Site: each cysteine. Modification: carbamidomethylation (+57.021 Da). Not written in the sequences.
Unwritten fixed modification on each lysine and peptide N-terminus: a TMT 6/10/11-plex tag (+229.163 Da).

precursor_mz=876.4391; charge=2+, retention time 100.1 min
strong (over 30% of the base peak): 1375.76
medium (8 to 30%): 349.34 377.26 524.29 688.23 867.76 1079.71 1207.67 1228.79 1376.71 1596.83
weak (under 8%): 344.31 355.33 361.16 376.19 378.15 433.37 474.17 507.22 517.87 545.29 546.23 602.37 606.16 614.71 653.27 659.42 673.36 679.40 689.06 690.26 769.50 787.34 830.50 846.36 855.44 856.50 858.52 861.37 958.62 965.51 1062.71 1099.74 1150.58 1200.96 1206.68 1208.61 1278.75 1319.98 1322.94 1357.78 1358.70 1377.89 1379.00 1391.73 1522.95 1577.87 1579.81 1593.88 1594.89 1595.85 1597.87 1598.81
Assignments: y3 +YWR (524.29) | y7 (965.51) | y8 +N (1079.71) | y9 +A (1150.58) | y10 +G (1207.67) | y11 +A (1278.75) | y12 +P (1375.76) | y12^2 (688.23) | b1 +F (377.26) | b3 +PA (545.29) | b4 +G (602.37) | b5 +A (673.36) | b6 +N (787.34) | b9 +SPQ (1099.74) | b10 +E (1228.79) | b11 +Y (1391.73) | b12 +W (1577.87) | y6-17 (861.37) | y12-17 (1358.70) | y12-18^2 (679.40) | b6-18 (769.50) | a1 (349.34) | p-18^2 (867.76) | b1 isotope (378.15) | b3 isotope (546.23) | y10 isotope (1208.61) | y12 isotope (1376.71)
Potential peptides:
1. FPAGANSPQEYWR: 99%
Chemical formula: C78[13C]4H115N20[15N]O22; Theoretical neutral mass: 1750.8630 Da; Precursor error: +0.4 ppm; Bonds covered: 10 of 12

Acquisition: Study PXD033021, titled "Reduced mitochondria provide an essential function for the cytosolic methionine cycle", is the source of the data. The sample material stems from Paratrimastix pyriformis. Sample conditions: material: cells; tmt channels: differential centrifugation subcellular fractions (LOPIT). Digestion of the proteins employed trypsin. Setup: Orbitrap Fusion, CID. Low-resolution MS/MS; allow 0.5 m/z on fragment masses.